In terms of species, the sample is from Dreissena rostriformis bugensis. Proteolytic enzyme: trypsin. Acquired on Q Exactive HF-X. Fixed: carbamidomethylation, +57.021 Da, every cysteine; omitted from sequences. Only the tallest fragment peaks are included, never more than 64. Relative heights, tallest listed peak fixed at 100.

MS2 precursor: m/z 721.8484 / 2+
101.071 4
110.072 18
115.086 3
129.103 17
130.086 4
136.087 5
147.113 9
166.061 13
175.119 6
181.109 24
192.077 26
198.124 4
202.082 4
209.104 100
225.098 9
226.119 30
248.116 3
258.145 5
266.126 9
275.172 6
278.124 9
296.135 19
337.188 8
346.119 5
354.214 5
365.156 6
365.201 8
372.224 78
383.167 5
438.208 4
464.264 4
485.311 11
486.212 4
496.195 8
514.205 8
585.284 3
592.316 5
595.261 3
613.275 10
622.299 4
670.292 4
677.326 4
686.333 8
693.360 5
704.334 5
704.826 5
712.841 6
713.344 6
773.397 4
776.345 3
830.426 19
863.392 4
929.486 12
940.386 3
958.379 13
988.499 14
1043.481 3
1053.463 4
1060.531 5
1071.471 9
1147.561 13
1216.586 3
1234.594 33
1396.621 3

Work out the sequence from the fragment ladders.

The precursor ion (m/z 721.8484, charge 2+) has a neutral mass of 1441.682 Da.

From a start of water plus a proton (19.018), the y ions read from the C-terminal end:
y1 147.113: +128.095 = K
y2 275.172: +128.059 = Q
y3 372.224: +97.052 = P
y4 485.311: +113.087 = L/I
y6 773.397: +288.086 = a gap that may be C(+57.02) + Q (this step gives no order)
y7 830.426: +57.029 = G
y8 929.486: +99.060 = V
y9 1060.531: +131.045 = M
y10 1147.561: +87.030 = S
y11 1234.594: +87.033 = S
MH+ exceeds the last y ion by 208.10, corresponding to a gap that may be A + H (this step gives no order)

b ladder, starting at 1.007 for a proton, read from the N-terminus:
b2 209.104: +208.097 = a gap that may be A + H (this step gives no order)
b3 296.135: +87.031 = S
b4 383.167: +87.032 = S
b5 514.205: +131.038 = M
b6 613.275: +99.070 = V
b7 670.292: +57.017 = G
b9 958.379: +288.087 = a gap that may be C(+57.02) + Q (this step gives no order)
b10 1071.471: +113.092 = L/I
Gap between the last b ion and the whole peptide (MH+, less water): 353.21 = an open gap

Reading, N- to C-terminus: {208.097}SSMVG{288.087}LPQK (unresolved stretches are given as masses). I and L are not distinguished.

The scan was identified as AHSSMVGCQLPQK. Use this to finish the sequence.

208.097 Da is AH, whose residues add up to 208.096.
288.087 Da is C(+57.02)Q, whose residues add up to 288.089.
Its calculated mass is 1441.681 Da, and the precursor gives 1441.682.

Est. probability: 0.99
Peak labels: 209.104 = b2; 372.224 = y3; 1234.594 = y11; 226.119 = internal PQ; 181.109 = a2; 830.426 = y7; 296.135 = b3; 110.072 = imm. H; 129.103 = y1-H2O; 1147.561 = y10; 958.379 = b9; 929.486 = y8; 485.311 = y4; 613.275 = b6; 278.124 = b3-H2O; 1071.471 = b10; 147.113 = y1; 225.098 = internal HS; 496.195 = b5-H2O; 686.333 = y12(2+); 514.205 = b5; 275.172 = y2; 365.156 = b4-H2O; 713.344 = p-H2O(2+) isotope; 712.841 = p-H2O(2+); 383.167 = b4; 354.214 = y3-H2O; 258.145 = y2-NH3; 1060.531 = y9; 346.119 = internal GCQ; 677.326 = y12-H2O(2+); 486.212 = a5; 101.071 = imm. Q; 130.086 = y1-NH3; 198.124 = internal PQ-CO; 773.397 = y6; 670.292 = b7; 1053.463 = b10-H2O; 1043.481 = a10; 940.386 = b9-H2O; 585.284 = a6; 1216.586 = y11-H2O; 595.261 = b6-H2O